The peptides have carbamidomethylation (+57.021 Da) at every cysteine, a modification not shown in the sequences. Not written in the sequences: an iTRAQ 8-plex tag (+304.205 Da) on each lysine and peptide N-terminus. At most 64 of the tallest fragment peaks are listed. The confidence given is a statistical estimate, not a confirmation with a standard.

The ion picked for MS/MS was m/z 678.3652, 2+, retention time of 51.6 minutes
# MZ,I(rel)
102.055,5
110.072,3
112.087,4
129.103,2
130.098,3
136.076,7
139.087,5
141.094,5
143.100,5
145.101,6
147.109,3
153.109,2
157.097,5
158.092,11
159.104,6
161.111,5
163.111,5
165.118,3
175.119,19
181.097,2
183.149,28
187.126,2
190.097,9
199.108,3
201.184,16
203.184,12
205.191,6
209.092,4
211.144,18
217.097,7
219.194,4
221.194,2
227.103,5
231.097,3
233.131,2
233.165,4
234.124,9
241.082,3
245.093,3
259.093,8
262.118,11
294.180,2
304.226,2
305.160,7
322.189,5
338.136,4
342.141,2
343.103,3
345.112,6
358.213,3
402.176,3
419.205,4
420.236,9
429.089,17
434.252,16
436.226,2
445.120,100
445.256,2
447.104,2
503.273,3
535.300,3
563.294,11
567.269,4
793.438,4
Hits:
1. EEPLFNFR: secure, 99%
Mass error: -2.2 ppm; Intensity explained: 19%; Bond coverage: 5 of 7
Peaks accounted for:
102.055: E immonium
112.087: R-NH3 immonium
158.092: y1-NH3
175.119: y1
305.160: y2-NH3
322.189: y2
419.205: y3-NH3
434.252: b1
436.226: y3
535.300: a2
563.294: b2
793.438: y6

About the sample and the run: Sample organism: Rattus rattus. The protease used was trypsin. The mass spectrometer used was LTQ Orbitrap Velos, with HCD as the fragmentation method.